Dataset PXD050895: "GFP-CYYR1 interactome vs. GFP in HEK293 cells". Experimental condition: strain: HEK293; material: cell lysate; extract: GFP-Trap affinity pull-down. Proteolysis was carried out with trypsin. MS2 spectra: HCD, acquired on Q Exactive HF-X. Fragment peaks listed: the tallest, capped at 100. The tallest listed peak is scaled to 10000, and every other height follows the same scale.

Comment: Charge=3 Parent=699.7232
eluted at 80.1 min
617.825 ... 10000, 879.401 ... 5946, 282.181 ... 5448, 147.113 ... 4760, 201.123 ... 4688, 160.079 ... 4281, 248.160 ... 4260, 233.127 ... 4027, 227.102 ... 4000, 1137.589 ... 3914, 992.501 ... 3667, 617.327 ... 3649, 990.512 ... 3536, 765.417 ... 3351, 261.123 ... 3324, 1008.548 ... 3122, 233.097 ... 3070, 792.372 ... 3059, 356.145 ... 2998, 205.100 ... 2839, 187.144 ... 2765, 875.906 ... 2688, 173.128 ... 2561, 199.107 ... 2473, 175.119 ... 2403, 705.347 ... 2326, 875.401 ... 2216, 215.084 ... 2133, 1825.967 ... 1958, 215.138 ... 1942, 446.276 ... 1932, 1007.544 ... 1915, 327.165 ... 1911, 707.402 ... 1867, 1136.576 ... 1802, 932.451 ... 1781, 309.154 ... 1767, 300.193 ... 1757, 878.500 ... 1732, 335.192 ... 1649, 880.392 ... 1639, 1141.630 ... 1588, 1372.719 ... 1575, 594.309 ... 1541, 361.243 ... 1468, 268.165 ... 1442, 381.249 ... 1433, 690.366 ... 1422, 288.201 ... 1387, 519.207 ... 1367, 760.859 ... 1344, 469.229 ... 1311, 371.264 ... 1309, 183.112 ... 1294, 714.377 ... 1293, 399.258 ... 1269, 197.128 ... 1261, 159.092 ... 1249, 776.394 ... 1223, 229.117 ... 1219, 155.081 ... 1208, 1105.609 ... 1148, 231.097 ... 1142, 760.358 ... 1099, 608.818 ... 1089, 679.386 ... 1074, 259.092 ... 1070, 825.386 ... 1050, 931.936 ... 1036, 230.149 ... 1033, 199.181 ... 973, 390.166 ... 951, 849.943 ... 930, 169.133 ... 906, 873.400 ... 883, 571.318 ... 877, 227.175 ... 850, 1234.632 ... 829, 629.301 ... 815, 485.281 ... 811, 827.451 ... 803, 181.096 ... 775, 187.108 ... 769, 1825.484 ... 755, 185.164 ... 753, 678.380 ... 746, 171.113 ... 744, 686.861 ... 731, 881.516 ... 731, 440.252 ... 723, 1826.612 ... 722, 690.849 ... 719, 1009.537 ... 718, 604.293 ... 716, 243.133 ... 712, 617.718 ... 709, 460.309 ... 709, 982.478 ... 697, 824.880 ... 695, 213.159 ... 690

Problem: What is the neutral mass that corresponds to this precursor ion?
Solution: Subtract 1.00728 from the m/z and multiply the result by 3: 2096.148 Da.

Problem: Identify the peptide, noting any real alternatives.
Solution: ISVVPTQPGLLLSSSGDGTLR [99%]

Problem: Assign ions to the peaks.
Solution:
173.128 → a2
175.119 → y1
183.112 → b2-H2O
201.123 → b2
268.165 → PGL internal
282.181 → b3-H2O
288.201 → y2
300.193 → b3
309.154 → PTQ-H2O internal
327.165 → PTQ internal
371.264 → a4
381.249 → b4-H2O
399.258 → b4
446.276 → y4
686.861 → y14++
705.347 → y7
707.402 → b7-H2O
792.372 → y8
849.943 → y17++
879.401 → y9
992.501 → y10
1372.719 → y14
Probable co-eluting peptide: SLERLDLSNNDISSLPYSLGNLHLK, charge 4, m/z 700.37; its peaks: y1 147.113, b6 714.377, b7 827.451, y8 881.516, y10 1141.630